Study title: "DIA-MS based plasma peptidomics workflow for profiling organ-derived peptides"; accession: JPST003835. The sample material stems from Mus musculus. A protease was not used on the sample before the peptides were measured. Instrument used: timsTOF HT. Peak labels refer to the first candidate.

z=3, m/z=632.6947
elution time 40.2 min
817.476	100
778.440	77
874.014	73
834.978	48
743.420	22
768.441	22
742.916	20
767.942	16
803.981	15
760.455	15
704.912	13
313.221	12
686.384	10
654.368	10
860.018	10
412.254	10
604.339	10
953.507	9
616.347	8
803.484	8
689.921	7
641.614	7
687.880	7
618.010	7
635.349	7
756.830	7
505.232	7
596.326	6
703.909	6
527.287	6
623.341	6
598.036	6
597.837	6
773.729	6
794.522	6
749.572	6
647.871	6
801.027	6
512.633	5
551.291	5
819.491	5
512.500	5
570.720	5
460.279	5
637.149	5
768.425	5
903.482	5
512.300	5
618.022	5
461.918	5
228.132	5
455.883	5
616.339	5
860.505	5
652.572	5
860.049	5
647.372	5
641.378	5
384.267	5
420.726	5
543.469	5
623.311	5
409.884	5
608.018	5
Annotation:
- b3, 228.13
- b5, 412.25
- y11²⁺, 686.38
- b13²⁺, 703.91
- y12²⁺, 742.92
- y12²⁺ isotope, 743.42
- b14²⁺, 767.94
- b14²⁺ isotope, 768.44
- y13²⁺, 778.44
- b8, 794.52
- b15²⁺, 817.48
- y14²⁺, 834.98
- b16²⁺, 874.01
Top candidate: GGLIALRLPETREQVLM - 0.99
Mods: none | Formula: C83H146N24O24S | Calculated monoisotopic mass: 1895.0663 Da | Mass error: -2.1 ppm | Intensity explained: 55% | Cleavages seen: 9 of 16 | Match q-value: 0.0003 | Organism: Mus musculus | Measured neutral mass: 1895.062 Da | Order taken from the database: G1-L3, R7-L8, P9-E13